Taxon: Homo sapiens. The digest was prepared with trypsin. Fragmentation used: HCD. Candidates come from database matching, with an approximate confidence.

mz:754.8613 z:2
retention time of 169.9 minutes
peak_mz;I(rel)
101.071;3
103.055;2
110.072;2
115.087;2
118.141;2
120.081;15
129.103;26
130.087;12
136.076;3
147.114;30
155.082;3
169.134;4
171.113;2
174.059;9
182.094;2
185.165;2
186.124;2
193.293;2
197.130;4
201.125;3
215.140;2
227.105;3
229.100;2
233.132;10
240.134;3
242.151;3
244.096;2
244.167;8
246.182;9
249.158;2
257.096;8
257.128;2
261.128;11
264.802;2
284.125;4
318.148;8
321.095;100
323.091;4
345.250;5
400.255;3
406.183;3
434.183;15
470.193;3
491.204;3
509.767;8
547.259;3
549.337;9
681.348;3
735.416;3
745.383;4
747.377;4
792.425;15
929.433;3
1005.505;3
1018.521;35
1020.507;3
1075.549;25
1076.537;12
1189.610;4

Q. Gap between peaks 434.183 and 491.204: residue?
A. With a residue mass of 57.021, glycine (G) matches the gap of 57.021.

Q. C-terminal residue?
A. K, lysine.

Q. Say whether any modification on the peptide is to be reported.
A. Yes, acetylation on the N-terminus and oxidation on M2.

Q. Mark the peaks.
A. {"147.114": "y1", "246.182": "y2", "345.250": "y3", "549.337": "y5", "735.416": "y7", "792.425": "y8", "1018.521": "y10", "509.767": "y10^2", "1075.549": "y11", "174.059": "b1", "321.095": "b2", "434.183": "b3", "491.204": "b4", "129.103": "y1-H2O", "130.087": "y1-NH3", "257.096": "b2-CH4SO", "406.183": "a3", "155.082": "internal GP", "171.113": "internal LG", "227.105": "internal PE", "233.132": "internal M[+15.9949]L-CO", "244.096": "internal EGG", "261.128": "internal M[+15.9949]L", "284.125": "internal GPE", "318.148": "internal M[+15.9949]LG", "470.193": "internal PEGGE", "120.081": "imm F"}

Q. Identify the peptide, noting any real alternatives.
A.
- [+42.0106]-MM[+15.9949]LGPEGGEGFVVK, probability 0.90
- [+42.0106]-M[+15.9949]MLGPEGGEGFVVK, probability 0.05
The site of the modification is ambiguous.